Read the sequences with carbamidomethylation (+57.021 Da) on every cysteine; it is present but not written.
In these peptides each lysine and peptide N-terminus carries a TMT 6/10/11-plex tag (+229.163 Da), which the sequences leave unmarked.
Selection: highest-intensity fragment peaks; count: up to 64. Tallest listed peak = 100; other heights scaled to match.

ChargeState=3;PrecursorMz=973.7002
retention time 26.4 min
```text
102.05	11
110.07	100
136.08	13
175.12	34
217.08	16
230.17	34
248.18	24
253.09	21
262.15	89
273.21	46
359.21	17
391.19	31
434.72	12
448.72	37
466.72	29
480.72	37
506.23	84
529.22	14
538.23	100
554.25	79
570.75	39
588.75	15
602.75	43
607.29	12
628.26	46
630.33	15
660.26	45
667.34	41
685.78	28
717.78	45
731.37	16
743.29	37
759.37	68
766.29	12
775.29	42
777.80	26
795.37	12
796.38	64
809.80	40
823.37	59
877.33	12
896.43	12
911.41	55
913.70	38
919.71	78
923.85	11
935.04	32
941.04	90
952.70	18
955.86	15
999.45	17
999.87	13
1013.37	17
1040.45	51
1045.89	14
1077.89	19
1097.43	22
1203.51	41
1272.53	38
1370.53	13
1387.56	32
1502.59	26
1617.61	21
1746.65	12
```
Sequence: ETM(+15.99)SEHDEDDDS(+79.97)YEDEIYESR
Estimated confidence: secure, 99%
Theoretical neutral mass: 2918.0800 Da
Precursor mass error: -0.4 ppm
Explained intensity: 69%
Bonds covered: 18 of 20
Measured neutral mass: 2918.079 Da
Peak identities: 175.12 -> y1 +R | 262.15 -> y2 +S | 391.19 -> y3 +E | 554.25 -> y4 +Y | 667.34 -> y5 +I | 796.38 -> y6 +E | 911.41 -> y7 +D | 1040.45 -> y8 +E | 1203.51 -> y9 +Y | 359.21 -> b1 +E | 607.29 -> b3 +TM(+15.99) | 823.37 -> b5 +SE | 480.72 -> b6++ +H | 538.23 -> b7++ +D | 602.75 -> b8++ +E | 660.26 -> b9++ +D | 717.78 -> b10++ +D | 775.29 -> b11++ +D | 1272.53 -> y10-H3PO4 | 1387.56 -> y11-H3PO4 | 1502.59 -> y12-H3PO4 | 1617.61 -> y13-H3PO4 | 1746.65 -> y14-H3PO4 | 999.87 -> y16-H3PO4++ | 630.33 -> b4-CH4SO | 759.37 -> b5-CH4SO | 896.43 -> b6-CH4SO | 529.22 -> b7-H2O++ | 766.29 -> b11-H2O++ | 809.80 -> b12-H3PO4++ | 955.86 -> b14-H3PO4++ | 1013.37 -> b15-H3PO4++ | 1077.89 -> b16-H3PO4++ | 795.37 -> a5 | 941.04 -> precursor-H3PO4+++ | 217.08 -> internal SE | 253.09 -> internal HD | 102.05 -> imm(E) | 110.07 -> imm(H) | 136.08 -> imm(Y) | 230.17 -> cleaved tag

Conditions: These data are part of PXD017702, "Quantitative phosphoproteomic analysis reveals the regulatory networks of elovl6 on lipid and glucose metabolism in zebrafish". The sample derives from Danio rerio. Recorded for this sample: material: liver; extract: IMAC phosphopeptide enrichment; tmt mix: wild type and elovl6 knockout livers. The proteins were cleaved with trypsin. Instrument = Q Exactive Plus; fragmentation = HCD.